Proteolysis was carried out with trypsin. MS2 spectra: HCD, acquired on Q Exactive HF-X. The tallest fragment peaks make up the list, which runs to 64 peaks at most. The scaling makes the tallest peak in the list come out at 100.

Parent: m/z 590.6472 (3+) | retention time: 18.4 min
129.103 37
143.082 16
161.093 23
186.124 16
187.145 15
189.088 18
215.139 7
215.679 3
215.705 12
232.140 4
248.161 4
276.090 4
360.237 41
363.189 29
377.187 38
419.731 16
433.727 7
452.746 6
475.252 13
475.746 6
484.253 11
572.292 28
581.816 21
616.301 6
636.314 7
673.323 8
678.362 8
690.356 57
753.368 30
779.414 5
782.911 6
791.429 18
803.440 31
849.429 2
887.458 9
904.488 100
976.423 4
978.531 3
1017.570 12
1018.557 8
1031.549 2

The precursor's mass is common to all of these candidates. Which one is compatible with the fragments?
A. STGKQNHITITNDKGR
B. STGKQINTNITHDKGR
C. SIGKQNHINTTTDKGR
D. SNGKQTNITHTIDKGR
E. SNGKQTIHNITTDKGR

Choice A, STGKQNHITITNDKGR. Matched b and y fragment ions: 14 for A, 4 for B, 2 for C, 3 for D and 6 for E.

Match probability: 0.99
Assigned peaks: 232.140 is y_2 | 360.237 is y_3 | 690.356 is y_6 | 803.440 is y_7 | 904.488 is y_8 | 452.746 is y_8++ | 1017.570 is y_9 | 791.429 is y_14++ | 189.088 is b_2 | 616.301 is b_6 | 753.368 is b_7 | 377.187 is b_7++ | 433.727 is b_8++ | 484.253 is b_9++ | 673.323 is y_6-NH3 | 887.458 is y_8-NH3 | 782.911 is y_14-NH3++ | 849.429 is b_8-NH3 | 475.252 is b_9-H2O++ | 161.093 is a_2 | 186.124 is internal GK | 187.145 is internal IT-CO | 215.139 is internal IT